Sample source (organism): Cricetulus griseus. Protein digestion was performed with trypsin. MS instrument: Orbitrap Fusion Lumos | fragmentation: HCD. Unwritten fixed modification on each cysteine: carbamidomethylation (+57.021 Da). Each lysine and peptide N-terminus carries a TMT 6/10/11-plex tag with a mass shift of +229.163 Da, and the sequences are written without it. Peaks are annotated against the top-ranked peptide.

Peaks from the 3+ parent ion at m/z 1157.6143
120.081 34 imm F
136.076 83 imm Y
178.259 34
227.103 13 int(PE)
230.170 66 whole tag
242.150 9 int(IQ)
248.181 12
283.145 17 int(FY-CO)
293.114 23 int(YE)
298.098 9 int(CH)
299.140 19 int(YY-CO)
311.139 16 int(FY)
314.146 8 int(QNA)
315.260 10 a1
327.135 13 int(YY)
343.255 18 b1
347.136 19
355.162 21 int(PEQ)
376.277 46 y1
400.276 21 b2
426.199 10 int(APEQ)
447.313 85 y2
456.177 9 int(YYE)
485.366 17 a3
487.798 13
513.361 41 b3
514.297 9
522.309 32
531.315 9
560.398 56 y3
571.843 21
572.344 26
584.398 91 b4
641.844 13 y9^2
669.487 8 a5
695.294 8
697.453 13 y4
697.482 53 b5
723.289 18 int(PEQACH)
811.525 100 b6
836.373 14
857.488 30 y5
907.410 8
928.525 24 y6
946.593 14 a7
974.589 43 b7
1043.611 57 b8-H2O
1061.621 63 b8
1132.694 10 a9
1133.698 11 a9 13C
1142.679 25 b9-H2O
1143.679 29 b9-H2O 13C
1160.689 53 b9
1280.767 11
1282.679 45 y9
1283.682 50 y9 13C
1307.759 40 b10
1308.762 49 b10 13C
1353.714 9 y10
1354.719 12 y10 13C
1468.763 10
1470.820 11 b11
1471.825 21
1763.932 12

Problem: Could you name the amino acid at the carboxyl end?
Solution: K = lysine.

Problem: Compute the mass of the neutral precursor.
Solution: 3469.821 Da [(m/z − 1.00728) × 3].

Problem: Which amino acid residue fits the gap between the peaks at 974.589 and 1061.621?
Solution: The interval measures 87.032 and matches serine (S), residue mass 87.032.

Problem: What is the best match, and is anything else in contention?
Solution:
1) LGLALNYSVFYYEIQNAPEQACHLAK (0.99)

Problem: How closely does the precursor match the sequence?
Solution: The mass error is +2.9 ppm, as the calculated m/z is 1157.6109.

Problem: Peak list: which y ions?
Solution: y1, y2, y3, y4, y5, y6, y9 and y10.

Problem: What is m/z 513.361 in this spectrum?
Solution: m/z 513.361 is labelled b3, which refers to the first 3 residues (LGL), charge 1+.